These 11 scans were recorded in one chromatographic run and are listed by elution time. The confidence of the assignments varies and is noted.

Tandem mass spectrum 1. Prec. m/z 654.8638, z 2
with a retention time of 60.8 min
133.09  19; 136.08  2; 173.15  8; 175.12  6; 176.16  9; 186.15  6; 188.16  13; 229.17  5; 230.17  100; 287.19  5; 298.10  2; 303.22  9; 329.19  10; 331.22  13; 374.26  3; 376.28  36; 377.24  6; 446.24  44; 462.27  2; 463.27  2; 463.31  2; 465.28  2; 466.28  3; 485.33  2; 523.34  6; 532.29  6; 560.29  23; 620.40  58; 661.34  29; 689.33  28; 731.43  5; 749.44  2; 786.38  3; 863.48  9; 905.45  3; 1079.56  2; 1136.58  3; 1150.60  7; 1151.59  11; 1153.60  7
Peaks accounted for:
  376.28 y1 +K[+229.1629]
  523.34 y2 +F
  620.40 y3 +P
  749.44 y4 +E
  863.48 y5 +N
  331.22 b1 +[+229.1629]-T
  446.24 b2 +D
  560.29 b3 +N
  689.33 b4 +E
  786.38 b5 +P
  731.43 y4-H2O
  303.22 a1
  532.29 a3
  661.34 a4
  230.17 tag ion
Best candidate: [+229.1629]-TDNEPFK[+229.1629] (confidence 98%)
Mods: a TMT 6/10/11-plex tag on the N-terminus and a TMT 6/10/11-plex tag on K7 | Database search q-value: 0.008 | Measured neutral mass: 1307.713 Da | Order taken from the database: none

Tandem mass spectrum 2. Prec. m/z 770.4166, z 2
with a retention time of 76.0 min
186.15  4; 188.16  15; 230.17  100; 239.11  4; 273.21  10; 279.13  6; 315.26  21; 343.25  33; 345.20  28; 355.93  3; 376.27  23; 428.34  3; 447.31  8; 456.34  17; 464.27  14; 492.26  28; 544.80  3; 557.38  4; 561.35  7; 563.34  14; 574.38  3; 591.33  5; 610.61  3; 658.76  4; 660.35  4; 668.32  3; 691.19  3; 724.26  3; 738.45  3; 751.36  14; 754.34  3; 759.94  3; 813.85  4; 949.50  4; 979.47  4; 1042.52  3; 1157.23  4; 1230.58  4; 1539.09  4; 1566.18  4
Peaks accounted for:
  376.27 y1 +K[+229.1629]
  447.31 y2 +A
  561.35 y3 +N
  949.50 y6 +C[+57.0215]VE
  345.20 b1 +[+229.1629]-D
  492.26 b2 +F
  591.33 b3 +V
  751.36 b4 +C[+57.0215]
  979.47 b6 +VE
  464.27 a2
  563.34 a3
  230.17 tag ion
Best candidate: [+229.1629]-DFVC[+57.0215]VENAK[+229.1629] (confidence 99%)
Mods: a TMT 6/10/11-plex tag on the N-terminus, carbamidomethylation on C4 and a TMT 6/10/11-plex tag on K9 | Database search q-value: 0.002 | Measured neutral mass: 1538.819 Da | Order taken from the database: V5-E6

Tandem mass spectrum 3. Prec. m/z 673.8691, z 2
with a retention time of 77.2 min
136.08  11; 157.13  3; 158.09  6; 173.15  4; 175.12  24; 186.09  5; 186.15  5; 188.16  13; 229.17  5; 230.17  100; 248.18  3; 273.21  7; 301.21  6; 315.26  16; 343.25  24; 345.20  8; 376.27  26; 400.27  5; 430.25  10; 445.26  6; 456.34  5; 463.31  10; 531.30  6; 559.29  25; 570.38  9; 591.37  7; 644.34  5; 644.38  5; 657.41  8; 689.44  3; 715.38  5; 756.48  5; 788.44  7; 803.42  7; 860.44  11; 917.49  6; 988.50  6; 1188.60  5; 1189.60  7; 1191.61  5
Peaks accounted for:
  175.12 y1 +R
  788.44 y7
  917.49 y8 +E
  301.21 b1 +[+229.1629]-A
  430.25 b2 +E
  559.29 b3 +E
  803.42 b5 +IM
  860.44 b6 +G
  988.50 b7 +Q
  158.09 y1-NH3
  273.21 a1
  531.30 a3
  230.17 tag ion
Best candidate: [+229.1629]-AEEIMGQAIR (confidence 99%)
Mods: a TMT 6/10/11-plex tag on the N-terminus | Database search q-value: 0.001 | Measured neutral mass: 1345.724 Da | Order taken from the database: I4-M5, A8-I9

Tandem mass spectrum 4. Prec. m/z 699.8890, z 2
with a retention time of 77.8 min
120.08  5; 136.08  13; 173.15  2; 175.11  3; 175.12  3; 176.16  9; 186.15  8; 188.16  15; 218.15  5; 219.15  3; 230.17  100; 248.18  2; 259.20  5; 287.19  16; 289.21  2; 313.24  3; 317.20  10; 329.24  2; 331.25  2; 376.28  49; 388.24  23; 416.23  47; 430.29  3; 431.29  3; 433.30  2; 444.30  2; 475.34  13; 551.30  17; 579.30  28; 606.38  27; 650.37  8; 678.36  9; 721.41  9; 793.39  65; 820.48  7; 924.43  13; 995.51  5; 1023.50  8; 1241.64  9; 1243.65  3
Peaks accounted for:
  376.28 y1 +K[+229.1629]
  475.34 y2 +V
  606.38 y3 +M
  721.41 y4 +D
  820.48 y5 +V
  287.19 b1 +[+229.1629]-G
  416.23 b2 +E
  579.30 b3 +Y
  678.36 b4 +V
  793.39 b5 +D
  924.43 b6 +M
  1023.50 b7 +V
  259.20 a1
  388.24 a2
  551.30 a3
  650.37 a4
  995.51 a7
  136.08 imm. Y
  230.17 tag ion
Best candidate: [+229.1629]-GEYVDMVK[+229.1629] (confidence 99%)
Mods: a TMT 6/10/11-plex tag on the N-terminus and a TMT 6/10/11-plex tag on K8 | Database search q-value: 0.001 | Measured neutral mass: 1397.763 Da | Order taken from the database: none

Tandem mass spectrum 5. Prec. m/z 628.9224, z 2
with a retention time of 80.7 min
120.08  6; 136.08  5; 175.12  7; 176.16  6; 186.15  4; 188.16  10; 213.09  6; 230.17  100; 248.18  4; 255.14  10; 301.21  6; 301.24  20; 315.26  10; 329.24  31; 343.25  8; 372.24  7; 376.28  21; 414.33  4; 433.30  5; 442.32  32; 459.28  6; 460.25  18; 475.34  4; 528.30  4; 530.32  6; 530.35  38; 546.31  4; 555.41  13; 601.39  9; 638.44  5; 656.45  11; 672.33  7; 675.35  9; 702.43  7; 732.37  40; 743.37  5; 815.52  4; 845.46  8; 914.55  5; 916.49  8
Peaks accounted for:
  376.28 y1 +K[+229.1629]
  433.30 y2 +G
  530.35 y3 +P
  601.39 y4 +A
  702.43 y5 +T
  815.52 y6 +I
  329.24 b1 +[+229.1629]-V
  442.32 b2 +I
  555.41 b3 +I
  656.45 b4 +T
  638.44 b4-H2O
  301.24 a1
  414.33 a2
  230.17 tag ion
Best candidate: [+229.1629]-VIITAPGK[+229.1629] (confidence 50%); alternatively [+229.1629]-VLITAPGK[+229.1629] (confidence 50%)
Measured neutral mass: 1255.830 Da

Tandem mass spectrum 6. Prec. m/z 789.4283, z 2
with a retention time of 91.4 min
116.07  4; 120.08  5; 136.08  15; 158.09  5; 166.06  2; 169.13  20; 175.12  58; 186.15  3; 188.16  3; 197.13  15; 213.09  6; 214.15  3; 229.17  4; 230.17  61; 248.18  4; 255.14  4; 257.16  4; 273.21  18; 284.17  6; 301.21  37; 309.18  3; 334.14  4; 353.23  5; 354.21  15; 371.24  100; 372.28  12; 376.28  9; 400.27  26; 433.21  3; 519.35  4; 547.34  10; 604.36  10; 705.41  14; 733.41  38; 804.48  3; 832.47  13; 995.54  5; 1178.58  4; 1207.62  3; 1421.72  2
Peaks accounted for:
  175.12 y1 +R
  371.24 y3 +PV
  1178.58 y10
  301.21 b1 +[+229.1629]-A
  400.27 b2 +V
  547.34 b3 +F
  604.36 b4 +G
  733.41 b5 +E
  832.47 b6 +V
  995.54 b7 +Y
  1207.62 b9 +PD
  158.09 y1-NH3
  257.16 y2-NH3
  353.23 y3-H2O
  354.21 y3-NH3
  273.21 a1
  372.28 a2
  519.35 a3
  705.41 a5
  804.48 a6
  169.13 int(PV-CO)
  197.13 int(PV)
  213.09 int(PD)
  334.14 int(FGE)
  433.21 int(VFGE)
  120.08 imm. F
  136.08 imm. Y
  230.17 tag ion
Best candidate: [+229.1629]-AVFGEVYPDPVR (confidence 99%)
Mods: a TMT 6/10/11-plex tag on the N-terminus | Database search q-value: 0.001 | Measured neutral mass: 1576.842 Da | Order taken from the database: P8-D9, P10-V11

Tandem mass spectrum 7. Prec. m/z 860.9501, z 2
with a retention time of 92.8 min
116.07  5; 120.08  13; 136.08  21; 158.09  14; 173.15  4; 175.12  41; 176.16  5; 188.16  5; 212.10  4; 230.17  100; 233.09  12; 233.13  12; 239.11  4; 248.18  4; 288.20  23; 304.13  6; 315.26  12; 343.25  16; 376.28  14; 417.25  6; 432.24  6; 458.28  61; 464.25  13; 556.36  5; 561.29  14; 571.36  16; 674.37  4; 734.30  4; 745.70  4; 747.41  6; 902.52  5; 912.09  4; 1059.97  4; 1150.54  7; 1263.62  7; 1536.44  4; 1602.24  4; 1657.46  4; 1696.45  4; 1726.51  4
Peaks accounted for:
  175.12 y1 +R
  288.20 y2 +L
  417.25 y3 +E
  1150.54 y10
  1263.62 y11 +I
  343.25 b1 +[+229.1629]-I
  458.28 b2 +D
  571.36 b3 +I
  902.52 b6 +PYA
  158.09 y1-NH3
  315.26 a1
  136.08 imm. Y
  230.17 tag ion
Best candidate: [+229.1629]-IDIPYAASEDELR (confidence 99%)
Mods: a TMT 6/10/11-plex tag on the N-terminus | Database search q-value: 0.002 | Measured neutral mass: 1719.886 Da | Order taken from the database: P4-A6, A7-D10

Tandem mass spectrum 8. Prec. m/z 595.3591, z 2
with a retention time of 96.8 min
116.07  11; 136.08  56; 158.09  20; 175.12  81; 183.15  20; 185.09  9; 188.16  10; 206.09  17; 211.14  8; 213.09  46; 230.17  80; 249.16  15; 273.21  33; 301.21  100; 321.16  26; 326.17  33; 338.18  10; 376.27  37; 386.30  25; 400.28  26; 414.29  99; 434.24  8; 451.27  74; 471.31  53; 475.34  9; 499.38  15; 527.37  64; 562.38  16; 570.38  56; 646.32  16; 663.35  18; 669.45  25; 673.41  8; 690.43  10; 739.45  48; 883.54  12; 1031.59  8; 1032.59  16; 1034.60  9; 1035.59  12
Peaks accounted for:
  175.12 y1 +R
  338.18 y2 +Y
  451.27 y3 +L
  663.35 y5 +PD
  301.21 b1 +[+229.1629]-A
  414.29 b2 +L
  527.37 b3 +I
  739.45 b5 +PD
  158.09 y1-NH3
  321.16 y2-NH3
  434.24 y3-NH3
  646.32 y5-NH3
  273.21 a1
  386.30 a2
  499.38 a3
  183.15 int(IP-CO)
  185.09 int(PD-CO)
  211.14 int(IP)
  213.09 int(PD)
  326.17 int(IPD)
  136.08 imm. Y
  230.17 tag ion
Best candidate: [+229.1629]-ALIPDLYR (confidence 99%)
Mods: a TMT 6/10/11-plex tag on the N-terminus | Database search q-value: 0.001 | Measured neutral mass: 1188.704 Da | Order taken from the database: P4-D5

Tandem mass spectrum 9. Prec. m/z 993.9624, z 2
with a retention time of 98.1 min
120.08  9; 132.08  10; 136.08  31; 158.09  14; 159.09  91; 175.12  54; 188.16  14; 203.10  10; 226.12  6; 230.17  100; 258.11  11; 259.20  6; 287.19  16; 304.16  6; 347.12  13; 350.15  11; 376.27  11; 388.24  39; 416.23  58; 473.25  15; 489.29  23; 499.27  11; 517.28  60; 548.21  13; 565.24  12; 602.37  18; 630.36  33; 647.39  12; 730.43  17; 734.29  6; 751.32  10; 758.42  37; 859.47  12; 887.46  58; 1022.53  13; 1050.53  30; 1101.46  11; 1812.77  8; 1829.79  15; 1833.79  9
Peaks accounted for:
  175.12 y1 +R
  304.16 y2 +E
  565.24 y4 +C[+57.0215]T
  751.32 y5 +W
  287.19 b1 +[+229.1629]-G
  416.23 b2 +E
  517.28 b3 +T
  630.36 b4 +L
  758.42 b5 +Q
  887.46 b6 +E
  1050.53 b7 +Y
  158.09 y1-NH3
  548.21 y4-NH3
  734.29 y5-NH3
  499.27 b3-H2O
  259.20 a1
  388.24 a2
  489.29 a3
  602.37 a4
  730.43 a5
  859.47 a6
  1022.53 a7
  258.11 int(QE)
  347.12 int(WC[+57.0215])
  350.15 int(YW)
  136.08 imm. Y
  159.09 imm. W
  230.17 tag ion
Best candidate: [+229.1629]-GETLQEYWWC[+57.0215]TER (confidence 99%)
Mods: a TMT 6/10/11-plex tag on the N-terminus and carbamidomethylation on C10 | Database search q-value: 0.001 | Measured neutral mass: 1985.910 Da | Order taken from the database: C10-T11

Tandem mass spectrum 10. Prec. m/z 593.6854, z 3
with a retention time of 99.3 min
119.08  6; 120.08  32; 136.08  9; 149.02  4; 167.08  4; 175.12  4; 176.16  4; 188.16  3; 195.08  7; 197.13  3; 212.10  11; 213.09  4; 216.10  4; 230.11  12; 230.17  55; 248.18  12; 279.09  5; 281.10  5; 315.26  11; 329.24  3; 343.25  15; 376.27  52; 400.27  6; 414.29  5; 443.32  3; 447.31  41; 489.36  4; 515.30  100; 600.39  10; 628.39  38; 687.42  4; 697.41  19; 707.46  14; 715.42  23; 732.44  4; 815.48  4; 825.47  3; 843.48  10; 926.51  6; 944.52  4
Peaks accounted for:
  376.27 y1 +K[+229.1629]
  447.31 y2 +A
  707.46 y4 +IF
  343.25 b1 +[+229.1629]-L
  400.27 b2 +G
  515.30 b3 +D
  628.39 b4 +L
  715.42 b5 +S
  843.48 b6 +Q
  944.52 b7 +T
  697.41 b5-H2O
  825.47 b6-H2O
  926.51 b7-H2O
  315.26 a1
  600.39 a4
  687.42 a5
  815.48 a6
  212.10 int(QT-H2O)
  216.10 int(SQ)
  230.11 int(QT)
  120.08 imm. F
  230.17 tag ion
Best candidate: [+229.1629]-LGDLSQTQIFAK[+229.1629] (confidence 99%)
Mods: a TMT 6/10/11-plex tag on the N-terminus and a TMT 6/10/11-plex tag on K12 | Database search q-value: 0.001 | Measured neutral mass: 1778.034 Da | Order taken from the database: I9-F10

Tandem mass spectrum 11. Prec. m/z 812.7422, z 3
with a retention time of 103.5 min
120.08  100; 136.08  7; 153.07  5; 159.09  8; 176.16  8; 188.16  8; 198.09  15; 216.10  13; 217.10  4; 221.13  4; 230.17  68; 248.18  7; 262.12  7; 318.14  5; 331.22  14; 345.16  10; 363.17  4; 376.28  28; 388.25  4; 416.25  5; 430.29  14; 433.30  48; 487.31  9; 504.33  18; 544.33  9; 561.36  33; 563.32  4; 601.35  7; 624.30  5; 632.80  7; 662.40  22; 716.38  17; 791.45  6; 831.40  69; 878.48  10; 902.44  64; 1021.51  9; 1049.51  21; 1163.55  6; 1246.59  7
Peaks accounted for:
  376.28 y1 +K[+229.1629]
  433.30 y2 +G
  504.33 y3 +A
  561.36 y4 +G
  662.40 y5 +T
  791.45 y6 +E
  878.48 y7 +S
  331.22 b1 +[+229.1629]-T
  430.29 b2 +V
  487.31 b3 +G
  544.33 b4 +G
  601.35 b5 +G
  716.38 b6 +D
  831.40 b7 +D
  902.44 b8 +A
  1049.51 b9 +F
  1163.55 b10 +N
  1246.59 b11-H2O
  1021.51 a9
  198.09 int(NT-H2O)
  216.10 int(NT)
  262.12 int(FN)
  345.16 int(FNT-H2O)
  363.17 int(FNT)
  120.08 imm. F
  230.17 tag ion
Best candidate: [+229.1629]-TVGGGDDAFNTFFSETGAGK[+229.1629] (confidence 99%)
Mods: a TMT 6/10/11-plex tag on the N-terminus and a TMT 6/10/11-plex tag on K20 | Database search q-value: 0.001 | Measured neutral mass: 2435.205 Da | Order taken from the database: T11-F13

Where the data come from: The proteins underwent trypsin digestion. Instrument: Q Exactive, HCD.